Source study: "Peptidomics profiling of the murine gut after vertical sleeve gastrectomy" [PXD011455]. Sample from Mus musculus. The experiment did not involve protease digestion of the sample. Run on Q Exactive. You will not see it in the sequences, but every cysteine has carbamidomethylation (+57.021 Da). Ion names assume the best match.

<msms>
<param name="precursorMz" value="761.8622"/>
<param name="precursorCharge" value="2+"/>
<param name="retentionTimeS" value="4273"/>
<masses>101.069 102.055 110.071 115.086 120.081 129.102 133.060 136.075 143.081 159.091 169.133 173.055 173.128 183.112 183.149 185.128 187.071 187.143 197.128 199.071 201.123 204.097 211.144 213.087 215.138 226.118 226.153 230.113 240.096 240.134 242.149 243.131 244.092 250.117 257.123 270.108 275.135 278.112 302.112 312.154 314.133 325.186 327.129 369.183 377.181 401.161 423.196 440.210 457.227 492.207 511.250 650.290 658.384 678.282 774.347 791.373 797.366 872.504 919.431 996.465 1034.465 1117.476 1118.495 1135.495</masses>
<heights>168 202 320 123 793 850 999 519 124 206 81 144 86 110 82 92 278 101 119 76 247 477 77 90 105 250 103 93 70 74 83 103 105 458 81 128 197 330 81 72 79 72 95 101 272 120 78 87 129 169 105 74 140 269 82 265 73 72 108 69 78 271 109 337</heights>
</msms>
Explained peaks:
  133.06 y1
  204.10 y2
  275.14 y3
  278.11 b2
  377.18 b3
  492.21 b4
  678.28 b5
  791.37 b6
  919.43 b7
  1135.50 b9
  187.07 y2-NH3
  257.12 y3-H2O
  774.35 b6-NH3
  250.12 a2
  650.29 a5
  115.09 int(AA-CO)
  143.08 int(AA)
  185.13 int(IA)
  187.14 int(TI-CO)
  197.13 int(TI-H2O)
  215.14 int(TI)
  242.15 int(IQ)
  244.09 int(QD)
  302.11 int(DW)
  101.07 immonium Q
  136.08 immonium Y
  159.09 immonium W
Proposed sequence: NYVDWIQDTIAAN
Confidence: 99%
Elemental formula: C68H99N17O23; Theoretical neutral mass: 1521.7100 Da; Intensity explained: 52%; Backbone bonds with an ion: 10 of 12; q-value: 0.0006; Measured neutral mass: 1521.710 Da